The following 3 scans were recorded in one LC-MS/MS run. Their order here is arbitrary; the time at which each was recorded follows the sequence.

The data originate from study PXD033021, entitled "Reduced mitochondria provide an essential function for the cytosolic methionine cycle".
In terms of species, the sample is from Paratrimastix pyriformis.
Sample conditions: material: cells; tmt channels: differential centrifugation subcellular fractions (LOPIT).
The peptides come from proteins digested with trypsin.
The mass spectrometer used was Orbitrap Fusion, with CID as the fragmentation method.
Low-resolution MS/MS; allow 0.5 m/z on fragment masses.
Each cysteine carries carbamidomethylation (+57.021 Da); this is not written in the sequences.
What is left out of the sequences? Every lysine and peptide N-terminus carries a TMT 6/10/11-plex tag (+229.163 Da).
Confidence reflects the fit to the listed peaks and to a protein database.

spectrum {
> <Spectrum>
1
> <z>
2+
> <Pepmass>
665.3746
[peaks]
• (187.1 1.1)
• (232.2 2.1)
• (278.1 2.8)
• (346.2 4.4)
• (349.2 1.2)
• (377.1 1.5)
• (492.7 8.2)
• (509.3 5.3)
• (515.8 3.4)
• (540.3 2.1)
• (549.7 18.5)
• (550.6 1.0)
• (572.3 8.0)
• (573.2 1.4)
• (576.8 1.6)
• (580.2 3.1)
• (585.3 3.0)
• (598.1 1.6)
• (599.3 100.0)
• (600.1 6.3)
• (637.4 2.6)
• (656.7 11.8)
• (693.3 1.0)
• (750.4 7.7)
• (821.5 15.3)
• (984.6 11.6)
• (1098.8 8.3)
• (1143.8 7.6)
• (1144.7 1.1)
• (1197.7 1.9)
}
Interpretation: FFLLAYNVN
Conf.: 99%
Also possible: none
Matched peaks:
ion	m/z
y2	232.2
y3	346.2
y4	509.3
y5	580.2
b3	637.4
p-H2O^2+	656.7
b4	750.4
b5	821.5
b6	984.6
b7	1098.8
b8	1197.7
RT: 170.4 min

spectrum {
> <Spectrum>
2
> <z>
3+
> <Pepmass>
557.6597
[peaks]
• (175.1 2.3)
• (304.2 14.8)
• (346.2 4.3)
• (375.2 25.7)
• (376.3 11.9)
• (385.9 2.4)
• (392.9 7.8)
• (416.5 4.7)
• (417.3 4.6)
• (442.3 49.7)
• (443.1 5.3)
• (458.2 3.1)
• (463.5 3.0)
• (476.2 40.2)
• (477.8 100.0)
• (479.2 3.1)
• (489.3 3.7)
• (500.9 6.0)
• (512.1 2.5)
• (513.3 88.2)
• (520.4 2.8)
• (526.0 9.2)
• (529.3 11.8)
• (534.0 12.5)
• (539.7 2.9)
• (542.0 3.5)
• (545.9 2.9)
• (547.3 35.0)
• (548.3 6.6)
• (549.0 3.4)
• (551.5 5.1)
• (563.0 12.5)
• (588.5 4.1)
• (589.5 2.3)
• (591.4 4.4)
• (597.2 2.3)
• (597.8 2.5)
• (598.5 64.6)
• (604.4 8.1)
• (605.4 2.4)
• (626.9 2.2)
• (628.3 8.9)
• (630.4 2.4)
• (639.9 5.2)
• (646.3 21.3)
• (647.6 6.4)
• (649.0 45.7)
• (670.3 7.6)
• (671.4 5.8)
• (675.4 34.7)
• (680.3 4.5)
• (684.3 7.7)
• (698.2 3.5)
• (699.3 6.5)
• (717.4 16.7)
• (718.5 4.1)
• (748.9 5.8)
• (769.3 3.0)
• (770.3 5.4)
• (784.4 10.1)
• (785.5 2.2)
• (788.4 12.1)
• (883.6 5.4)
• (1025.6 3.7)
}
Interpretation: AQLELVAAVATAER
Conf.: 99%
Also possible: none
Matched peaks:
ion	m/z
y1	175.1
y2	304.2
y3	375.2
b6^2+	442.3
y4-H2O	458.2
y4	476.2
b7^2+	477.8
y10^2+	500.9
b8^2+	513.3
y5-H2O	529.3
y5	547.3
y5 M+1	548.3
b9^2+	563.0
b10^2+	598.5
y6-H2O	628.3
y6	646.3
b11^2+	649.0
b12-H2O^2+	675.4
y7	717.4
y7 M+1	718.5
b13^2+	748.9
b5	784.4
b5 M+1	785.5
y8	788.4
b6	883.6
b8	1025.6
RT: 122.6 min

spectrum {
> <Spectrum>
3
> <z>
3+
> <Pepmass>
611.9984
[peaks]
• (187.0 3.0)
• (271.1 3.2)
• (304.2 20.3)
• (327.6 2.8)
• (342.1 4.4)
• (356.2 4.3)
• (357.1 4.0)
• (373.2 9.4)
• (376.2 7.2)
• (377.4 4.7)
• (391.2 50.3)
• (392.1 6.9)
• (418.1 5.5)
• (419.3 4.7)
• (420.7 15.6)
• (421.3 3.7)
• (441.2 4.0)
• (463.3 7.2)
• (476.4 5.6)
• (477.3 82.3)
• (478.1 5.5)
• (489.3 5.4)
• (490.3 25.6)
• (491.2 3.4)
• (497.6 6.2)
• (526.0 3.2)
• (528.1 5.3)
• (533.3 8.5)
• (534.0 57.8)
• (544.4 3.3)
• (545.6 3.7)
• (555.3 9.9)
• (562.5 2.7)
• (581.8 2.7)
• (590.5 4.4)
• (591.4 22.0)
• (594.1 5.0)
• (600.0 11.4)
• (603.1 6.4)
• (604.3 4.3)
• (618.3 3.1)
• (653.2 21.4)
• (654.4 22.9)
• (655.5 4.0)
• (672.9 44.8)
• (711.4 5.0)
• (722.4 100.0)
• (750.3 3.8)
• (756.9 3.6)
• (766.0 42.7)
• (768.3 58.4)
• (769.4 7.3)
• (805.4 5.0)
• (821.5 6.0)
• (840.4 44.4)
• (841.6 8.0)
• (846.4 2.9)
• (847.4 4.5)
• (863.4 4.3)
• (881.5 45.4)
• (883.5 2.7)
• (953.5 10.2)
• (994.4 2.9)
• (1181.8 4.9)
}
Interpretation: DPLVGEILDYVSER
Conf.: 99%
Also possible: none
Matched peaks:
ion	m/z
y2	304.2
y3-H2O	373.2
y3	391.2
y3 M+1	392.1
b6^2+	420.7
y7^2+	441.2
b7^2+	477.3
y4	490.3
y4 M+1	491.2
b8^2+	534.0
b3	555.3
y9^2+	562.5
b9^2+	591.4
y5	653.2
b4	654.4
b4 M+1	655.5
b10^2+	672.9
b5	711.4
b11^2+	722.4
y6-H2O	750.3
b12-H2O^2+	756.9
b12^2+	766.0
y6	768.3
y6 M+1	769.4
b13-H2O^2+	821.5
b6	840.4
y7-H2O	863.4
y7	881.5
b7	953.5
y8	994.4
b9	1181.8
RT: 158.1 min